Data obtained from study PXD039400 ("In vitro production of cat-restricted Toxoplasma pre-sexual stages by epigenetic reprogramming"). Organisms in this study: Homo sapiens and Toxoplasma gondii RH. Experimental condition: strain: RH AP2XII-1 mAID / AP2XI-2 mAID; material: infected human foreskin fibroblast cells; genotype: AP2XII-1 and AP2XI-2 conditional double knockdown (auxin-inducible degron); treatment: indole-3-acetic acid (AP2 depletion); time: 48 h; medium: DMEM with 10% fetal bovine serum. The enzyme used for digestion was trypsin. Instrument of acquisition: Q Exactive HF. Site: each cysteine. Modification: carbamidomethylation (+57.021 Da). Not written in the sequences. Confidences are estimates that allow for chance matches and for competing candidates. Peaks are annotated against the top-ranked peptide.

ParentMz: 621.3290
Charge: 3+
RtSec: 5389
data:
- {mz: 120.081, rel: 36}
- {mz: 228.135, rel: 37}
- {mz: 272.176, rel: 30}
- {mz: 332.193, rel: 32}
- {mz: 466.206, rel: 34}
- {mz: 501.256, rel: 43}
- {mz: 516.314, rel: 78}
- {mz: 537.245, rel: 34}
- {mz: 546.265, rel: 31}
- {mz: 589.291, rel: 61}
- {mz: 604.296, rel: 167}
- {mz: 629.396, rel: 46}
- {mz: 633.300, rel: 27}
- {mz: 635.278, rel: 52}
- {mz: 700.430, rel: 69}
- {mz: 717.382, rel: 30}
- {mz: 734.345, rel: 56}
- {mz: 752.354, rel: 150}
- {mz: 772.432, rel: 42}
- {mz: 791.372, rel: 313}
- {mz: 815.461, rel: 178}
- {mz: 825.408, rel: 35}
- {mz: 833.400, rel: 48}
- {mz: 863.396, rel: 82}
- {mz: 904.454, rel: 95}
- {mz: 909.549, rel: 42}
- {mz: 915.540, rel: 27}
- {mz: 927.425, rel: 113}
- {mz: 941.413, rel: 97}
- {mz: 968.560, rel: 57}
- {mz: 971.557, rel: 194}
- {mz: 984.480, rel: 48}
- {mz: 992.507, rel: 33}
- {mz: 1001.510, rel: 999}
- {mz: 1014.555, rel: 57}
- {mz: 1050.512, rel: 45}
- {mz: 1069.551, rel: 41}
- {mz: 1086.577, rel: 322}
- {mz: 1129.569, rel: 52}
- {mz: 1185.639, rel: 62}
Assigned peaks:
1086.577	y11
971.557	y10
815.461	y8
516.314	y5
700.430	y7
1185.639	y12
629.396	y6
1069.551	y11-NH3
228.135	b2
120.081	imm. F
Top candidate: VQASFGSVDGVDALSGKPK
Assignment confidence: fairly confident
Calculated mass: 1860.9581 Da; Precursor error: +3.8 ppm; Bonds covered: 8 of 18; Source protein: Uncharacterized protein (BN1205_034040, V5B4G9); Residues: 1574-1592; Neutral mass: 1860.965 Da
Probable co-eluting peptide: VHNDAQSFDYDHDAFLGAEEAK (4+, m/z 620.53): b4 466.206, b5 537.245, y6 604.296, y10 1050.512